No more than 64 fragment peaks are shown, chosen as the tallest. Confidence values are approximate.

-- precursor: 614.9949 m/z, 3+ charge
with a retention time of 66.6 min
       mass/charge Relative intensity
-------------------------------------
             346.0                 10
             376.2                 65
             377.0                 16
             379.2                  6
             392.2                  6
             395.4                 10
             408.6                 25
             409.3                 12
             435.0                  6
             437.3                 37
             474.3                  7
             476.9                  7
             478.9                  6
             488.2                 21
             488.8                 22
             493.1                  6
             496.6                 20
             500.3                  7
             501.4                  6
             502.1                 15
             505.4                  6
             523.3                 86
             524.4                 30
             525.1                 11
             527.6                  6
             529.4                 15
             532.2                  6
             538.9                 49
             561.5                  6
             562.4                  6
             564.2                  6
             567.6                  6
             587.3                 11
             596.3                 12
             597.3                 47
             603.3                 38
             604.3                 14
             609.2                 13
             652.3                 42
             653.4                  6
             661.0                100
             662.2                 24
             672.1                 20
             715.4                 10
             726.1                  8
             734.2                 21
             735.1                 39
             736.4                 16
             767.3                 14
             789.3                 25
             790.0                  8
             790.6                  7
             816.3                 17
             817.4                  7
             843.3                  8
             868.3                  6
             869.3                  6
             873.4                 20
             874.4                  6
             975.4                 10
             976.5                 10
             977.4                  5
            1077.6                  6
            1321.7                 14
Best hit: [TMT6plex]-ALM[Oxidation]VEWTDEFK[TMT6plex] (99%)
Mods: a TMT 6/10/11-plex tag on the N-terminus, oxidation on M3 and a TMT 6/10/11-plex tag on K11; Theoretical neutral mass: 1841.9639 Da; Precursor mass error: -0.6 ppm; Intensity explained: 49%; Bonds covered: 7 of 10; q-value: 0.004; Taxon: Homo sapiens; Neutral mass: 1841.963 Da; Stretches of unproven order: A1-L2, M3-E5
Assigned peaks: y1+ 376.2; y2+ 523.3; y3+ 652.3; y4+ 767.3; y5+ 868.3; y6++ 527.6; y9++ 715.4; b5+ 789.3; b5++ 395.4; b6+ 975.4; b6++ 488.2; b7++ 538.9; b8++ 596.3; b9++ 661.0; b10++ 734.2; b8-H2O++ 587.3; p-H2O+++ 609.2; y1+ M+1 377.0; y2+ M+1 524.4; y3+ M+1 653.4

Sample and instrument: organism=Homo sapiens. Experimental condition: material: cells (streptavidin-enriched proximity-labeled proteins); genotype: doxycycline-inducible AT1R-APEX overexpression; extract: biotin-streptavidin enrichment; method: TMT multiplexed labeling, Orbitrap. The peptides result from digestion with trypsin. MS/MS fragmentation: CID. Fragment m/z values are accurate only to about 0.5.